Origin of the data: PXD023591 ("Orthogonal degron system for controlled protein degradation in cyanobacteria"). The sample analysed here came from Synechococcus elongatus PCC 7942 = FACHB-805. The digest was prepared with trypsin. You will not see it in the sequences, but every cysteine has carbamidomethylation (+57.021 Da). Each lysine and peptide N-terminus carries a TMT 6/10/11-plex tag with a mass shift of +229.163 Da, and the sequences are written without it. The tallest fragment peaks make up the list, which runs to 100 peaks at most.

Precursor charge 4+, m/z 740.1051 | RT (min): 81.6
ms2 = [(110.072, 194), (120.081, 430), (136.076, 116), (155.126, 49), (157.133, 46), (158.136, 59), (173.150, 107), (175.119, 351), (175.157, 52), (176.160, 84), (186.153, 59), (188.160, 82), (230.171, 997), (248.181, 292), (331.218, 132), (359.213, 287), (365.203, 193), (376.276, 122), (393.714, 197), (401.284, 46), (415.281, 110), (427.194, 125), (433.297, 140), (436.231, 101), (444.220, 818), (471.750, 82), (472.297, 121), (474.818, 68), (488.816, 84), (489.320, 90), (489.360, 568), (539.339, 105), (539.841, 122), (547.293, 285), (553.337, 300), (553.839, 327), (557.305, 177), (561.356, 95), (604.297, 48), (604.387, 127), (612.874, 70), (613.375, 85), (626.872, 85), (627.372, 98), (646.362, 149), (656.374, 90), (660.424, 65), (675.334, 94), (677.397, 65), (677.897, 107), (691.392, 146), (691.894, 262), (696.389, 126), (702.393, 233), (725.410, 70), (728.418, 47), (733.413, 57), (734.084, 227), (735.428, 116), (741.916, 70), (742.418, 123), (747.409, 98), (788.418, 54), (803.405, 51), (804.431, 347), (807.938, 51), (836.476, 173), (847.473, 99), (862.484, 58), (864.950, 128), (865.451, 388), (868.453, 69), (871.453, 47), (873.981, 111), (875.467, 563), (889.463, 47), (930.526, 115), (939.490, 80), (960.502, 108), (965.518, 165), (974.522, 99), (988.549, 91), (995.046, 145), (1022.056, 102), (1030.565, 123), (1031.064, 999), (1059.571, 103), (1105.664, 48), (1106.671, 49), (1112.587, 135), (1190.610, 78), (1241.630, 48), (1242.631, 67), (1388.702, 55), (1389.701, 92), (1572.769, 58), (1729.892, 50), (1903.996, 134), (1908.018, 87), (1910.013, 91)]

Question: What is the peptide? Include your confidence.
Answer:
  TTDVTGAISDFTADDGSAAEM[Oxidation]VIPGDR: very high, 99%

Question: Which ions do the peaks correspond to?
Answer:
230.171 → tag ion
444.220 → y4
875.467 → b7
120.081 → imm. F
175.119 → y1
804.431 → b6
547.293 → b3
557.305 → y5
646.362 → b4
331.218 → b1
427.194 → y4-17
847.473 → a7
747.409 → b5
988.549 → b8
656.374 → y6
939.490 → y9-64
1190.610 → b10
868.453 → y8-64
803.405 → y7
Probable second peptide in the scan: EIKFEFETMDKL, 3+, precursor 739.76. Ions: b2 472.297, y2 489.360, y3 604.387, y4 735.428, y5 836.476, y6 965.518, b5 1105.664, y7 1112.587, y8 1241.630, y9 1388.702